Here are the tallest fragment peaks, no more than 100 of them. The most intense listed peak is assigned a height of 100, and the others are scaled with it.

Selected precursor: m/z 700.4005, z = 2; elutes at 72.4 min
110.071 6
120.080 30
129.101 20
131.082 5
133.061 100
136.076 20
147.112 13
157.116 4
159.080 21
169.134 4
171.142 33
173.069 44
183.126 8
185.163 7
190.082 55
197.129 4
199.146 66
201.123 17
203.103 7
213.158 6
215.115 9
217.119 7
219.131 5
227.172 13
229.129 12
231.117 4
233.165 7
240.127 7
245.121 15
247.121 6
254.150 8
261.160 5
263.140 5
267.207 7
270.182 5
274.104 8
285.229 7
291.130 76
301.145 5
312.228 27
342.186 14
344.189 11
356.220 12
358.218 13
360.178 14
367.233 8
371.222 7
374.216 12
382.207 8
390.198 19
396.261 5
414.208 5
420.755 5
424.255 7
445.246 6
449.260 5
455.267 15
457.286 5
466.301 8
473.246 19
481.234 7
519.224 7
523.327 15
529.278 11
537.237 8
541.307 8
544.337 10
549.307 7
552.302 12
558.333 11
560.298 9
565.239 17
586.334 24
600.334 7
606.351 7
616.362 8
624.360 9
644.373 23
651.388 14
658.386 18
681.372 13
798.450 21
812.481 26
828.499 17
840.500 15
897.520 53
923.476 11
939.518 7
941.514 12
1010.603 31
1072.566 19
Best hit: VVIFGAGPVGLVTGN
Assignment confidence: 99%
PTMs: none; Calculated mass: 1398.7871 Da; Precursor error: -0.5 ppm; Bonds covered: 10 of 14; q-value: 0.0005; Order taken from the database: G5-G7, P8-V9
Fragment matches:
ion	m/z
imm. F	120.080
y1	133.061
y2	190.082
b2	199.146
internal GPV	254.150
internal VGL	270.182
y3-NH3	274.104
y3	291.130
b3	312.228
internal PVGL	367.233
y4	390.198
internal PVGLV	466.301
b7	644.373
b9	840.500
b10	897.520
y11	941.514
b11	1010.603

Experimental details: The proteins underwent trypsin digestion.